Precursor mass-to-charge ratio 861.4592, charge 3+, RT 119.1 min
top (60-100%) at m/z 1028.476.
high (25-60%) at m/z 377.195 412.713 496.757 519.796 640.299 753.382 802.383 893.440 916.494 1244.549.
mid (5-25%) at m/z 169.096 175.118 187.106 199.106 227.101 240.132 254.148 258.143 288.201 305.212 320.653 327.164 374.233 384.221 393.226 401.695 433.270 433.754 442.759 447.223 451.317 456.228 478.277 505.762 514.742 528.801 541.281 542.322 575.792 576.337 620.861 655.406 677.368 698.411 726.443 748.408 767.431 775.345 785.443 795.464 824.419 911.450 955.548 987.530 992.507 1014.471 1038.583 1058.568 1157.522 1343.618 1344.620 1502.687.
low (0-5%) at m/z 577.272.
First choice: [TMTpro]-QPPASVATLASVAAPAAPPAS[Phospho]APR
Probability correct: 80%
Runners-up: anything else [20%]
Neutral mass: 2581.356 Da
Annotated peaks: 175.12 is y1, 305.21 is cleaved tag, 433.27 is b1, 677.37 is y7-H3PO4, 698.41 is b4, 748.41 is y8-H3PO4, 767.43 is b5-H2O, 775.35 is y7, 785.44 is b5, 916.49 is y10-H3PO4, 955.55 is b7, 987.53 is y11-H3PO4, 1014.47 is y10, 1038.58 is b8-H2O, 1058.57 is y12-H3PO4

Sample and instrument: Sample conditions: fraction: 5. The proteins underwent trypsin digestion. Fragmentation was carried out by HCD.